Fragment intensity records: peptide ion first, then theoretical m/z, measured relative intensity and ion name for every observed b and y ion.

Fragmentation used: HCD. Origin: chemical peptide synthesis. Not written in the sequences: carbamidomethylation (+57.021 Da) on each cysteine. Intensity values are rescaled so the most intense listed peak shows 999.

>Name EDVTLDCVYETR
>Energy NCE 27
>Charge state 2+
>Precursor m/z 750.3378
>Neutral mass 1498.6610
175.119 40 <y1>,
245.077 400 <b2>,
276.167 160 <y2>,
344.145 160 <b3>,
405.209 120 <y3>,
445.193 110 <b4>,
528.245 40 <y8²⁺>,
558.277 30 <b5>,
568.273 280 <y4>,
578.769 50 <y9²⁺>,
628.303 30 <y10²⁺>,
667.341 120 <y5>,
673.304 20 <b6>,
827.372 350 <y6>,
932.403 10 <b8>,
942.399 999 <y7>,
1055.483 549 <y8>,
1156.530 669 <y9>,
1255.599 70 <y10>

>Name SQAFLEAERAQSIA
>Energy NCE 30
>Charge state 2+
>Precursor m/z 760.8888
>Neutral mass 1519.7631
203.139 110 <y2>,
216.098 989 <b2>,
287.135 999 <b3>,
290.171 60 <y3>,
434.203 250 <b4>,
547.287 80 <b5>,
616.307 80 <b11²⁺>,
645.368 130 <y6>,
659.823 90 <b12²⁺>,
716.365 120 <b13²⁺>,
774.410 190 <y7>,
845.448 470 <y8>,
974.490 719 <y9>,
1032.511 170 <b9>,
1087.574 579 <y10>,
1103.548 70 <b10>,
1231.607 170 <b11>,
1234.643 370 <y11>,
1305.680 380 <y12>,
1318.639 120 <b12>

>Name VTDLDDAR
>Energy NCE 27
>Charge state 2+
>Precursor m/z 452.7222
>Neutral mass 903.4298
175.119 30 <y1>,
201.123 380 <b2>,
246.156 350 <y2>,
316.150 100 <b3>,
361.183 100 <y3>,
403.188 50 <y7²⁺>,
476.210 200 <y4>,
589.294 300 <y5>,
704.321 999 <y6>,
805.369 519 <y7>

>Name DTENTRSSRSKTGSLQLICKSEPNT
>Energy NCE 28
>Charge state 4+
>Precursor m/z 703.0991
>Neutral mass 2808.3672
120.066 358 <y1>,
217.082 149 <b2>,
234.108 60 <y2>,
331.161 507 <y3>,
359.162 30 <b6²⁺>,
474.726 104 <y8²⁺>,
524.244 45 <b9²⁺>,
531.268 60 <y9²⁺>,
540.936 60 <b15³⁺>,
583.622 537 <b16³⁺>,
621.317 835 <b17³⁺>,
659.012 239 <b18³⁺>,
675.331 149 <y6>,
710.842 30 <b13²⁺>,
712.355 45 <b19³⁺>,
754.358 75 <b14²⁺>,
755.053 104 <b20³⁺>,
784.064 104 <b21³⁺>,
810.900 462 <b15²⁺>,
827.078 999 <b22³⁺>,
835.361 805 <y7>,
859.429 89 <b23³⁺>,
874.930 745 <b16²⁺>,
897.444 462 <b24³⁺>,
898.787 45 <y24³⁺>,
931.472 775 <b17²⁺>,
948.445 432 <y8>,
988.014 298 <b18²⁺>,
1061.530 179 <y9>

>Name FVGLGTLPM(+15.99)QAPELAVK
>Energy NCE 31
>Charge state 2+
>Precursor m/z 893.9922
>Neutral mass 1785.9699
147.113 60 <y1>,
246.181 70 <y2>,
247.144 200 <b2>,
304.166 350 <b3>,
317.218 90 <y3>,
417.250 60 <b4>,
428.250 20 <y8²⁺>,
430.302 70 <y4>,
474.271 30 <b5>,
550.294 330 <y10²⁺>,
575.319 70 <b6>,
606.836 30 <y11²⁺>,
656.398 490 <y6>,
688.403 30 <b7>,
727.435 140 <y7>,
855.493 70 <y8>,
1002.529 30 <y9>,
1099.582 999 <y10>,
1131.587 20 <b11>,
1212.666 110 <y11>,
1313.713 50 <y12>,
1357.682 20 <b13>,
1370.735 170 <y13>,
1540.840 70 <y15>

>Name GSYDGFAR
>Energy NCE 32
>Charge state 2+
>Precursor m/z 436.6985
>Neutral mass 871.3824
145.061 80 <b2>,
175.119 160 <y1>,
246.156 80 <y2>,
393.224 70 <y3>,
450.246 959 <y4>,
565.273 999 <y5>,
728.336 340 <y6>

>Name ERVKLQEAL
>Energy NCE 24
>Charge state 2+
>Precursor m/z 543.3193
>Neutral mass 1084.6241
132.102 60 <y1>,
203.139 50 <y2>,
286.151 40 <b2>,
332.182 50 <y3>,
377.732 40 <b6²⁺>,
385.219 50 <b3>,
442.253 330 <b7²⁺>,
460.240 100 <y4>,
477.772 999 <b8²⁺>,
478.798 230 <y8²⁺>,
513.314 110 <b4>,
573.324 30 <y5>,
626.398 90 <b5>,
701.419 20 <y6>,
754.457 180 <b6>,
800.488 30 <y7>,
883.500 70 <b7>

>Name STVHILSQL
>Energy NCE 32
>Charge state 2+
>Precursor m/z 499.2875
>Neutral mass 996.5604
132.102 509 <y1>,
189.087 120 <b2>,
260.160 40 <y2>,
326.195 40 <b6²⁺>,
347.193 40 <y3>,
355.713 20 <y6²⁺>,
369.711 40 <b7²⁺>,
425.214 759 <b4>,
538.298 999 <b5>,
651.382 559 <b6>,
710.420 40 <y6>,
738.414 260 <b7>,
866.473 120 <b8>

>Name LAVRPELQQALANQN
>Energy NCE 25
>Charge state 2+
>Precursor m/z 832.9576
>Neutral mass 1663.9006
185.128 80 <b2>,
261.119 390 <y2>,
284.197 20 <b3>,
375.162 559 <y3>,
440.298 350 <b4>,
446.199 380 <y4>,
454.272 30 <b8²⁺>,
518.301 310 <b9²⁺>,
553.819 989 <b10²⁺>,
559.283 190 <y5>,
610.362 430 <b11²⁺>,
630.321 120 <y6>,
645.880 340 <b12²⁺>,
666.393 120 <b6>,
691.363 20 <y12²⁺>,
702.902 200 <b13²⁺>,
740.897 20 <y13²⁺>,
766.931 729 <b14²⁺>,
779.477 200 <b7>,
886.438 40 <y8>,
907.536 320 <b8>,
999.522 10 <y9>,
1035.595 350 <b9>,
1106.632 589 <b10>,
1219.716 999 <b11>,
1225.617 70 <y11>,
1290.753 809 <b12>,
1381.718 20 <y12>,
1404.796 250 <b13>